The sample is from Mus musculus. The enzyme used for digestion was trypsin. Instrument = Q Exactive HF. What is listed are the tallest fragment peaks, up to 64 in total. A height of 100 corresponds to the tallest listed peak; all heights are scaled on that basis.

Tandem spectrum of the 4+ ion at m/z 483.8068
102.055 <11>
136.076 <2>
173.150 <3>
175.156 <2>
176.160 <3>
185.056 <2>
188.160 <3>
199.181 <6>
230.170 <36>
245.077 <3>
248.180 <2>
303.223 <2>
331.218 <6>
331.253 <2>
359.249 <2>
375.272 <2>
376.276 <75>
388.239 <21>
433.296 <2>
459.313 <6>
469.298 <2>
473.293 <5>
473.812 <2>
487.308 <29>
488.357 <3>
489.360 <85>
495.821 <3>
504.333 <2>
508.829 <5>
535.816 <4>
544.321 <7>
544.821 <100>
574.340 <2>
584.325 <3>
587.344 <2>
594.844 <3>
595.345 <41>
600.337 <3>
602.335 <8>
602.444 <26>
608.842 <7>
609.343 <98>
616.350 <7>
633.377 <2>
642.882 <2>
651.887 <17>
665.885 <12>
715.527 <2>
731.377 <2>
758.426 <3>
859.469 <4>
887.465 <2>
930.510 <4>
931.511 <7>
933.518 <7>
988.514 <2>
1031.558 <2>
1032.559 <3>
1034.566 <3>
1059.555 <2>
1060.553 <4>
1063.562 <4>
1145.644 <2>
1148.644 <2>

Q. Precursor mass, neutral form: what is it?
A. The m/z less the proton mass (1.00728), all multiplied by 4, is 1931.198 Da.

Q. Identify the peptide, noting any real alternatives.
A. (tmt)-TGVEK(tmt)DEIILK(tmt) - 99%

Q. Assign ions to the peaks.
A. {"544.821": "b6(2+)", "609.343": "b7(2+)", "489.360": "y2", "376.276": "y1", "230.170": "intact tag", "487.308": "b3", "602.444": "y3", "388.239": "b2", "665.885": "b8(2+)", "102.055": "imm. E", "602.335": "int EK(tmt)D", "616.350": "b4", "459.313": "a3", "331.218": "b1", "473.293": "int K(tmt)D", "535.816": "b6-18(2+)", "584.325": "int EK(tmt)D-18", "245.077": "int DE", "600.337": "b7-18(2+)", "303.223": "a1", "731.377": "int EK(tmt)DE", "359.249": "y1-17", "715.527": "y4", "469.298": "b3-18"}